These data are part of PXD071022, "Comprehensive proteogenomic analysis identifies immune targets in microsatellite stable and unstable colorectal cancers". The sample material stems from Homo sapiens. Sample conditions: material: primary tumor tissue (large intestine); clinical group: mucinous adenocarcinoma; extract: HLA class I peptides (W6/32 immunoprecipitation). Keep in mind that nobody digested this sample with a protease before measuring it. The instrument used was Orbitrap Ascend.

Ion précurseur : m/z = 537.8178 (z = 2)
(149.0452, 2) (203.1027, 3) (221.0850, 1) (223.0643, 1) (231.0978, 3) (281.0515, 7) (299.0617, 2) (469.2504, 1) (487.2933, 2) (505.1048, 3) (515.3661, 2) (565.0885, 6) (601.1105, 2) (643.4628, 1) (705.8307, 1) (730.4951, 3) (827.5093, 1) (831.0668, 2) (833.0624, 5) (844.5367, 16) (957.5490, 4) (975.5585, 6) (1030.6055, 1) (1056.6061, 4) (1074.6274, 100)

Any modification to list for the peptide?
No reportable modification.

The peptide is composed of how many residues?
9 residues long.

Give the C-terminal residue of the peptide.
Valine, written V.

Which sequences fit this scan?
TENSKLRKV - 99%

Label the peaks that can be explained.
203.1027 (a2+) | 231.0978 (b2+) | 487.2933 (y8++) | 515.3661 (y4+) | 643.4628 (y5+) | 730.4951 (y6+) | 827.5093 (y7-NH3+) | 844.5367 (y7+) | 957.5490 (b8+) | 1074.6274 (precursor+)

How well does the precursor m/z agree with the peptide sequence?
By calculation the m/z is 537.8169, which means an error of +1.6 ppm.